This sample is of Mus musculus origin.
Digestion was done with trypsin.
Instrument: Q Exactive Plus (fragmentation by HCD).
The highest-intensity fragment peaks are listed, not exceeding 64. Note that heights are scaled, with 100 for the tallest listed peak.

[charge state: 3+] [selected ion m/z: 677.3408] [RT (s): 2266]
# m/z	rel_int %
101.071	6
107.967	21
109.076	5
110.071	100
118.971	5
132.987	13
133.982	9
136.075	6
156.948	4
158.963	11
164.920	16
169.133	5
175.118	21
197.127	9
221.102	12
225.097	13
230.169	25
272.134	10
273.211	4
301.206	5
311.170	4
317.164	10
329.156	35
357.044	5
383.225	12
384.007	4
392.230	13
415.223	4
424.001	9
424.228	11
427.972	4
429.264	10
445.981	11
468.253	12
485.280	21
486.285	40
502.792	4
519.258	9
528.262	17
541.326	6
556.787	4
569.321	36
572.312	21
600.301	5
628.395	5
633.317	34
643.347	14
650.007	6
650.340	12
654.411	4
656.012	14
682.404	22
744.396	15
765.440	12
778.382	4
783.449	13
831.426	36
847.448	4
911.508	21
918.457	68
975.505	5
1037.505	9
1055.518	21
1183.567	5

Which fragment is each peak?
175.118	y1 +R
485.280	y4 +PVN
572.312	y5 +S
643.347	y6 +A
744.396	y7 +T
831.426	y8 +S
918.457	y9 +S
1055.518	y10 +H
528.262	y10^2+
1183.567	y11 +Q
301.206	b1 +[TMT6plex]-A
429.264	b3 +GA
486.285	b4 +G
633.317	b5 +M[Oxidation]
847.448	b7 +IT
975.505	b8 +Q
556.787	b9^2+ +H
600.301	b10^2+ +S
272.134	y2-17
468.253	y4-17
1037.505	y10-18
519.258	y10-18^2+
569.321	b5-64
682.404	b6-64
783.449	b7-64
911.508	b8-64
273.211	a1
656.012	precursor-64^3+
169.133	PV-28 internal
197.127	PV internal
225.097	HS internal
311.170	PVN internal
101.071	imm Q
110.071	imm H
230.169	cleaved tag

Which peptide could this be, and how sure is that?
[TMT6plex]-AGAGM[Oxidation]ITQHSSTASPVNR [0.90]

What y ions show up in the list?
y1, y4, y5, y6, y7, y8, y9, y10 and y11.